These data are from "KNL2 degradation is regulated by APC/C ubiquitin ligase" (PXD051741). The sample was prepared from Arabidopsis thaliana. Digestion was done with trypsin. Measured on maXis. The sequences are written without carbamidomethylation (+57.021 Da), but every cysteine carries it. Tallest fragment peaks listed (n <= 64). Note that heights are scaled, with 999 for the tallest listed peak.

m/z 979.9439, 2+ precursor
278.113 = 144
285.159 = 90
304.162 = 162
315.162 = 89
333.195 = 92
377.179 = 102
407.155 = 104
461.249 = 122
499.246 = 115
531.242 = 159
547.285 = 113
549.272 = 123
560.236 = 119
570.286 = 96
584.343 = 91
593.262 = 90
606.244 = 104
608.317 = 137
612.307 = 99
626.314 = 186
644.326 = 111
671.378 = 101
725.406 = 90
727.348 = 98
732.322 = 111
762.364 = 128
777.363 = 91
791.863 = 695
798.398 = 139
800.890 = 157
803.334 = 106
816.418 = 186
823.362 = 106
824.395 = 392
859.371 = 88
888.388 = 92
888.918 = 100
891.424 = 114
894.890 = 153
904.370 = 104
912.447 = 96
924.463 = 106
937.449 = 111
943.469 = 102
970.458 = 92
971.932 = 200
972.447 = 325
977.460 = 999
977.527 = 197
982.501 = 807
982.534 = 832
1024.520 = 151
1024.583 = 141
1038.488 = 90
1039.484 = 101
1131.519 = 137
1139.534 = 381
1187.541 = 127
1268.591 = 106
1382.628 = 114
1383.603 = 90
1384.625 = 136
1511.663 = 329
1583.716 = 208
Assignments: 333.195: y2, 461.249: y3, 608.317: y4, 824.395: y6, 1038.488: y8, 1139.534: y9, 1268.591: y10, 1382.628: y11, 1511.663: y12, 894.890: y14 2+, 285.159: b3, 560.236: b5-NH3, 803.334: b7-NH3, 904.370: b8-NH3, 407.155: int NYE, 1039.484: y8 M+1
Leading candidate: VANYENETDVSEFQWK [99%]
Share of listed intensity explained: 22%
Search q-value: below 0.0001
Observed mass: 1957.873 Da
Stretches of unproven order: V1-A2, D9-V10, S11-E12, W15-K16